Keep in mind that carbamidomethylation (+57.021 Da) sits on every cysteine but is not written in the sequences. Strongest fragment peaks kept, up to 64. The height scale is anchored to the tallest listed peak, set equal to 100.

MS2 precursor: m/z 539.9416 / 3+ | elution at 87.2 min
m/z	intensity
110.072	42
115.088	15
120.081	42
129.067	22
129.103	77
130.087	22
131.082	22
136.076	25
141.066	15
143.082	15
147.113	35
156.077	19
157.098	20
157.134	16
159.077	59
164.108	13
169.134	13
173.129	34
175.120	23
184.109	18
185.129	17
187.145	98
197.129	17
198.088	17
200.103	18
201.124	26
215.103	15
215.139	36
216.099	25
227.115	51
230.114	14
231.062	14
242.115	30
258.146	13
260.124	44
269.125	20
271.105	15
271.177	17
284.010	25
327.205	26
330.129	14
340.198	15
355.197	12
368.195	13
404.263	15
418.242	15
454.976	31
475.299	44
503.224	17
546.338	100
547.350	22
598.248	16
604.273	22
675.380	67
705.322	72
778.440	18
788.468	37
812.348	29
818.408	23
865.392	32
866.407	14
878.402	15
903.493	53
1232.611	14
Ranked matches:
  AGTGVDN(+0.98)VDLEAATRK (99%)
Elemental formula: C66H112N20O27 | Calculated mass: 1616.8006 Da | Error: +1.5 ppm | Share of listed intensity explained: 36% | Cleavages seen: 10 of 15 | Species: Homo sapiens | Stretches of unproven order: A1-G2, G4-V5, D6-V8, T14-R15
Peaks accounted for: 129.067 is b2, 129.103 is y1-18, 130.087 is y1-17, 147.113 is y1, 198.088 is internal GTG-18, 216.099 is internal GTG, 230.114 is b3, 258.146 is internal TGV, 269.125 is b4-18, 330.129 is internal VDN(+0.98), 368.195 is b5-18, 404.263 is y3, 475.299 is y4, 546.338 is y5, 598.248 is b7-18, 675.380 is y6, 788.468 is y7, 812.348 is b9-18, 903.493 is y8, 1232.611 is y11

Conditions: This sample is of Homo sapiens origin. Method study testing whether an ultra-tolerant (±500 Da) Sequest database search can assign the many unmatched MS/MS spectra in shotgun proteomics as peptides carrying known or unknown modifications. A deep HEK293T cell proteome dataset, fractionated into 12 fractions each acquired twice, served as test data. The digesting enzyme was trypsin. The peptide ions were fragmented by HCD.